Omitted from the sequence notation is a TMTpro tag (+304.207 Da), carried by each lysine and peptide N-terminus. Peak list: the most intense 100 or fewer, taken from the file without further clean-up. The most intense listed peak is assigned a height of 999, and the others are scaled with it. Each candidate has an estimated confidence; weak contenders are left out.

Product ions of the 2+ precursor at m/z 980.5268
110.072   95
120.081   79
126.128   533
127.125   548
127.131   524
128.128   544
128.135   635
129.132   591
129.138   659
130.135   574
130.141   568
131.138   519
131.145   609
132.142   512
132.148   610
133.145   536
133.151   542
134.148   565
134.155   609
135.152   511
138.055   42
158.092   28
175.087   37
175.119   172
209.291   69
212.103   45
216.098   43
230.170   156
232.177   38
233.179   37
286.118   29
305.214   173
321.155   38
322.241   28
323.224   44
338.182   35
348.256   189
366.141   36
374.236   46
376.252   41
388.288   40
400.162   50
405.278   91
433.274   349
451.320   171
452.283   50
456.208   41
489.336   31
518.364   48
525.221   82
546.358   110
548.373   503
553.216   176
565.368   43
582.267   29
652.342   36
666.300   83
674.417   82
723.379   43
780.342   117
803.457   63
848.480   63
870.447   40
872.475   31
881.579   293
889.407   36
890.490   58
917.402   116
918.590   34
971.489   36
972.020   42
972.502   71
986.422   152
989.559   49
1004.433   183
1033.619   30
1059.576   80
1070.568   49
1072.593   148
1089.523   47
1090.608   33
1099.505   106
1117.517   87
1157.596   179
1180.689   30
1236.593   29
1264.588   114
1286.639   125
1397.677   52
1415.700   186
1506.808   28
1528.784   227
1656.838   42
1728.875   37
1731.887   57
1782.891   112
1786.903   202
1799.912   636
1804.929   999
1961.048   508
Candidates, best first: {"QIQESVTFASQVYR": "99%"}
Modified residues: only the fixed ones
Molecular formula: C81[13C]7H139N21[15N]2O27
Theoretical neutral mass: 1959.0386 Da
Mass error: +0.2 ppm
Bonds covered: 11 of 13
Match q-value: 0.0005
Protein match: Ankyrin-2 (ANK2, Q01484)
Neutral mass: 1959.039 Da
Residues whose order the peaks leave open: S10-V12
Explained peaks: 120.08 is immonium F, 126.13 is reporter, 127.13 is reporter, 127.13 is reporter, 128.13 is reporter, 128.14 is reporter, 129.13 is reporter, 129.14 is reporter, 130.14 is reporter, 130.14 is reporter, 131.14 is reporter, 131.15 is reporter, 132.14 is reporter, 132.15 is reporter, 133.15 is reporter, 133.15 is reporter, 134.15 is reporter, 134.16 is reporter, 135.15 is reporter, 158.09 is y1-NH3, 175.12 is y1, 305.21 is intact tag, 321.16 is y2-NH3, 338.18 is y2, 405.28 is a1, 433.27 is b1, 518.36 is a2, 546.36 is b2, 652.34 is y5, 674.42 is b3, 723.38 is y6, 803.46 is b4, 870.45 is y7, 872.48 is b5-H2O, 890.49 is b5, 971.49 is y8, 972.02 is precursor-NH3 2+, 989.56 is b6, 1070.57 is y9, 1072.59 is b7-H2O, 1090.61 is b7, 1157.60 is y10, 1286.64 is y11, 1397.68 is y12-NH3

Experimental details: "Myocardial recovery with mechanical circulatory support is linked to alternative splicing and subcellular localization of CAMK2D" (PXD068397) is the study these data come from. The sample is from Homo sapiens. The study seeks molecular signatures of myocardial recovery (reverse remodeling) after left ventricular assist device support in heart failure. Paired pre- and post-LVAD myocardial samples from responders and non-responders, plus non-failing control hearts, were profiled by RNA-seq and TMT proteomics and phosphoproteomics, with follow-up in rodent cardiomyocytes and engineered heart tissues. For digestion, trypsin was used. The peptides were measured on Q Exactive HF-X. The software merged each recognised isotope cluster into one peak at charge 1.